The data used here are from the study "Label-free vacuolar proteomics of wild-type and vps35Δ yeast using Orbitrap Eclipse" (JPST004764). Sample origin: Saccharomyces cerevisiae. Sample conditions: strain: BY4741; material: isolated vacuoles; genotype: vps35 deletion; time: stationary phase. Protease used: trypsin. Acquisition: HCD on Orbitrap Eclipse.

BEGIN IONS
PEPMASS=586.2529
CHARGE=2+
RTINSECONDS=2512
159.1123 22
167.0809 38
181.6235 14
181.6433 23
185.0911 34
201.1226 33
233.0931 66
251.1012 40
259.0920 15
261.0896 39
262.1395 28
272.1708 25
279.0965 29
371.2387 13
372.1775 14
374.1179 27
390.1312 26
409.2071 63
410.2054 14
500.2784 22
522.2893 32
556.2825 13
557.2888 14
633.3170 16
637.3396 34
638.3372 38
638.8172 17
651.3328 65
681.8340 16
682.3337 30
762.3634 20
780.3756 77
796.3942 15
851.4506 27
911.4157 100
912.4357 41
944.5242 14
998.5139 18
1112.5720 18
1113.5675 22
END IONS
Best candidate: EMMEEIFDK
Conf.: 0.99
Precursor mass error: -2.1 ppm
Bond coverage: 6 of 8
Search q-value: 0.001
Protein: Protein EFR3 (EFR3, Q03653)
Location: 469-477
Species: Saccharomyces cerevisiae
Observed mass: 1170.491 Da
Order not fixed by the main ion series: E1-M2, D8-K9
Fragment matches:
y7	911.4157
y6	780.3756
a2	233.0931
y5	651.3328
y3	409.2071
b2	261.0896
y4	522.2893
y2	262.1395
b3-H2O	374.1179
internal MEE	390.1312
y6-H2O	762.3634
y5-H2O	633.3170
internal EE	259.0920
internal EEI	372.1775